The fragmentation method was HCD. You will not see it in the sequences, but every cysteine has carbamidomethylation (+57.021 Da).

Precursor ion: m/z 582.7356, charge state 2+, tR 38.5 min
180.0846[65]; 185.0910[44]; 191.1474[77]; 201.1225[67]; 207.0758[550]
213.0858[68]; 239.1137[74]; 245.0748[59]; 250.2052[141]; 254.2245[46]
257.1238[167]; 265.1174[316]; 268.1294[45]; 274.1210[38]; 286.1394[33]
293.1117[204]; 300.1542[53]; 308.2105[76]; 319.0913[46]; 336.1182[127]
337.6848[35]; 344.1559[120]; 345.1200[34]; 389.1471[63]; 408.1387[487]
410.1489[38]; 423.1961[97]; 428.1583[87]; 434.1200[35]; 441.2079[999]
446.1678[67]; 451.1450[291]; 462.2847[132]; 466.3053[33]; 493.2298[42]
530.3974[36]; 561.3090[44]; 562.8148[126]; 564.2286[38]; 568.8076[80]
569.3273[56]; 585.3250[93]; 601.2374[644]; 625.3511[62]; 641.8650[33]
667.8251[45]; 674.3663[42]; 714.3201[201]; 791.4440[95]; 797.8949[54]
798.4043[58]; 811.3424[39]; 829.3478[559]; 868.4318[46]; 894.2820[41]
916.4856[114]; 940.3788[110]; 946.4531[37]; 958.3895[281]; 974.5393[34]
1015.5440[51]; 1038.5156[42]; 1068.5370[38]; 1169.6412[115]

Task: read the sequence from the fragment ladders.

Converting the precursor at m/z 582.7356 (2+) to neutral mass gives 1163.457 Da.

y series, read from the C-terminus, beginning at water plus a proton (19.018):
y2 257.1238: +238.1060 = possibly H + T
y3 344.1559: +87.0321 = S
y4 441.2079: +97.0520 = P
y5 601.2374: +160.0295 = C(+57.02)
y6 714.3201: +113.0827 = L/I
y7 829.3478: +115.0277 = D
y8 958.3895: +129.0417 = E
From the final y ion to the full peptide (MH+): 206.07 = Y with the terminal +43.01

From the N-terminus, the b series, with one proton (1.007) as its origin:
b1 207.0758: +206.0685 = Y with the terminal +43.01
b2 336.1182: +129.0424 = E
b3 451.1450: +115.0268 = D
b4 564.2286: +113.0836 = L/I

What the steps support is [+43.0058]-YEDLCPS<238.1060>; they leave the rest open. I and L are not distinguished.

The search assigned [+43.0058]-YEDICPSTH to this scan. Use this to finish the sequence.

TH accounts for the 238.1060 gap (calc. 238.107).
Total: 1163.455 Da calculated, 1163.457 Da from the precursor.

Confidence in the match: confident
Ion assignments:
m/z 257.1238: y2
m/z 344.1559: y3
m/z 441.2079: y4
m/z 601.2374: y5
m/z 714.3201: y6
m/z 829.3478: y7
m/z 958.3895: y8
m/z 207.0758: b1
m/z 336.1182: b2
m/z 451.1450: b3
m/z 564.2286: b4
m/z 239.1137: y2-18
m/z 423.1961: y4-18
m/z 811.3424: y7-18
m/z 940.3788: y8-18
m/z 185.0910: PS internal
m/z 245.0748: ED internal
m/z 268.1294: PST-18 internal
m/z 274.1210: IC internal
m/z 286.1394: PST internal
m/z 345.1200: CPS internal
m/z 389.1471: DIC internal
m/z 446.1678: CPST internal